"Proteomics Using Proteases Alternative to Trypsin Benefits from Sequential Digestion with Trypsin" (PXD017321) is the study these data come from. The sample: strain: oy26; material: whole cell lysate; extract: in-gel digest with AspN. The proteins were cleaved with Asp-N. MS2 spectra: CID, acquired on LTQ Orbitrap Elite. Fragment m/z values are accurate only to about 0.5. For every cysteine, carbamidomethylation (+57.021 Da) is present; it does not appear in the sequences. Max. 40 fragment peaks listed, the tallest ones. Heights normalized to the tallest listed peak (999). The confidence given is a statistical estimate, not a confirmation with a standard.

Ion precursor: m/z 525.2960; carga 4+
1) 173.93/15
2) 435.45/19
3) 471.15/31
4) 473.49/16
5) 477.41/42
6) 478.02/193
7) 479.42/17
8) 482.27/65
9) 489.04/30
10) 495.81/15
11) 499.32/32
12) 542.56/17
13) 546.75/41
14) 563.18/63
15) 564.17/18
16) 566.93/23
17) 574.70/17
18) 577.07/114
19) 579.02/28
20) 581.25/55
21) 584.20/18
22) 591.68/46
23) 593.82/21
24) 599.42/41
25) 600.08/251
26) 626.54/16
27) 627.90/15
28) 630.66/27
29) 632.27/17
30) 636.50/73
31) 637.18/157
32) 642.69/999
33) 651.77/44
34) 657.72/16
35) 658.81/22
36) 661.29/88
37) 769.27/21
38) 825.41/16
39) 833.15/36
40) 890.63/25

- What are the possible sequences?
  1. (ac)-MQCLLREKPRSLALVNK [99%]

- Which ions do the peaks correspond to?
  471.15 y12+++ | 499.32 y9++ | 600.08 b9++ or y15+++ | 642.69 y16+++

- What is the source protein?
  Inositol-1,4,5-trisphosphate 5-phosphatase 1 (syj1, O43001), residues 1 to 17.

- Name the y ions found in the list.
  y9, y12 and y16.